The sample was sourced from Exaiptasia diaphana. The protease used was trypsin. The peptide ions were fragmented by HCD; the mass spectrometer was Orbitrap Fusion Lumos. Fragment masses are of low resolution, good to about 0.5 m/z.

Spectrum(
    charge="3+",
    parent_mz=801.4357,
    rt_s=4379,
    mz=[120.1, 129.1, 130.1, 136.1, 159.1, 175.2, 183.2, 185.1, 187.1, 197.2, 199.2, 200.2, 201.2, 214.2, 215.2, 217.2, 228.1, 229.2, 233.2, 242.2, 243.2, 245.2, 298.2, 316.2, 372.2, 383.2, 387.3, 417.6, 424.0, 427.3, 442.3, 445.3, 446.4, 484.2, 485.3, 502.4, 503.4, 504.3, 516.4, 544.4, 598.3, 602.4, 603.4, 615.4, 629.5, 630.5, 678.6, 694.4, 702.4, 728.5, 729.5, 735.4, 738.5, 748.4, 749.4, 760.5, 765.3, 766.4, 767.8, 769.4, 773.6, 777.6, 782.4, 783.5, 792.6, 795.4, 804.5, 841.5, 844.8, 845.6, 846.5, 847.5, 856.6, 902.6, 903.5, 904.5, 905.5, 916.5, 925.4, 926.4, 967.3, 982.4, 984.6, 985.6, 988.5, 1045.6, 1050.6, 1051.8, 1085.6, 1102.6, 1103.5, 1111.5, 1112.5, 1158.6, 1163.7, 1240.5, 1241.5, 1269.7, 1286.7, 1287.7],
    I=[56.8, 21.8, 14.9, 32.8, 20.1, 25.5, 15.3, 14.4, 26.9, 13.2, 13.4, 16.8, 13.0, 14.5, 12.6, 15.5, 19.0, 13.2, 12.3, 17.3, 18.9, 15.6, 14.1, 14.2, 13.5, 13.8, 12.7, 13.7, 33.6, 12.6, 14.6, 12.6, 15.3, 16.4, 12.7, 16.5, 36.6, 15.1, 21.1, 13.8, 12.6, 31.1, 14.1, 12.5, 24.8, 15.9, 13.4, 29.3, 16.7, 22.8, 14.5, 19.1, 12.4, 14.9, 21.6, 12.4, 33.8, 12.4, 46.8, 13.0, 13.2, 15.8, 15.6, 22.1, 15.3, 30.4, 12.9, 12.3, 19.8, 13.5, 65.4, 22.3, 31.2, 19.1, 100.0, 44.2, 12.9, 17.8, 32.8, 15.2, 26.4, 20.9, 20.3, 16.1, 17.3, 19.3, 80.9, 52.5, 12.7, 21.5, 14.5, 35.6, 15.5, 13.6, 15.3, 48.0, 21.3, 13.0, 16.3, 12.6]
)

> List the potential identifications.
QIFLLTDGEVSNTQQVIELVR, 99%

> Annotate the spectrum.
120.1  immonium F
175.2  y1
214.2  a2
242.2  b2
372.2  b3-17
387.3  y3
502.4  b4
516.4  y4
602.4  b11^2+
615.4  b5
629.5  y5
728.5  y6
795.4  p-18^3+
856.6  y7
984.6  y8
985.6  y8 isotope
1085.6  y9
1286.7  y11
1287.7  y11 isotope

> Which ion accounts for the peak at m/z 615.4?
m/z 615.4 corresponds to b5, i.e. the first 5 residues (QIFLL), charge 1+.